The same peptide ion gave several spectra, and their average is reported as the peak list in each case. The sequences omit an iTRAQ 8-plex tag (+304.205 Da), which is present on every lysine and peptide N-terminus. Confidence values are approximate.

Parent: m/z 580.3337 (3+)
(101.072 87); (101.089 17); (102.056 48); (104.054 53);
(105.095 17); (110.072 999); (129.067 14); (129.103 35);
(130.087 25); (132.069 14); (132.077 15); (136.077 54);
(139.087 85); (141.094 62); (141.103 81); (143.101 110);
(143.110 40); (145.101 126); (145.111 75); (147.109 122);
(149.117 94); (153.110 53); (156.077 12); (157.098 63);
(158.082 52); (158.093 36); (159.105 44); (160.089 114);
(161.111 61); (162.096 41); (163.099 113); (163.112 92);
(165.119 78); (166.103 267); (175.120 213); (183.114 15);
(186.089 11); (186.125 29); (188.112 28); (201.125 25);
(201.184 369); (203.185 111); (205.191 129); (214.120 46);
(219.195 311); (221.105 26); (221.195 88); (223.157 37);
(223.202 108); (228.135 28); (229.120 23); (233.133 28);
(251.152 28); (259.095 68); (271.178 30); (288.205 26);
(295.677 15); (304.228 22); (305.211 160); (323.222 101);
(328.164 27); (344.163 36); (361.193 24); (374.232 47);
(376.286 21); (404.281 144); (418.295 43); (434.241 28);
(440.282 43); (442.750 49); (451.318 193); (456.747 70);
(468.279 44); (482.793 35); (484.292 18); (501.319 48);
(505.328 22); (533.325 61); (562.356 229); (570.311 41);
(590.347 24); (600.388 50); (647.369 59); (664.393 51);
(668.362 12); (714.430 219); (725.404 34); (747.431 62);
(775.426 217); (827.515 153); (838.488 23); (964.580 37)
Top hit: VEGGQHLNVNVLR (confidence 0.99)
Mods: only the fixed ones
Bond coverage: 11 of 12
Protein: Autonomous glycyl radical cofactor (grcA, P68066)
Residues: 67-79
Peaks accounted for:
m/z 101.072: immonium Q
m/z 102.056: immonium E
m/z 110.072: immonium H
m/z 158.093: y1-NH3
m/z 175.120: y1
m/z 271.178: y2-NH3
m/z 288.205: y2
m/z 305.211: intact tag
m/z 328.164: int. NVN
m/z 376.286: a1
m/z 404.281: b1
m/z 456.747: b6^2
m/z 482.793: y8^2
m/z 484.292: y4-NH3
m/z 501.319: y4
m/z 505.328: a2
m/z 533.325: b2
m/z 562.356: a3
m/z 570.311: b8^2
m/z 590.347: b3
m/z 600.388: y5
m/z 647.369: b4
m/z 668.362: y12^2
m/z 714.430: y6
m/z 747.431: a5
m/z 775.426: b5
m/z 827.515: y7
m/z 964.580: y8

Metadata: Sample species: Escherichia coli. Peptides were fragmented with HCD.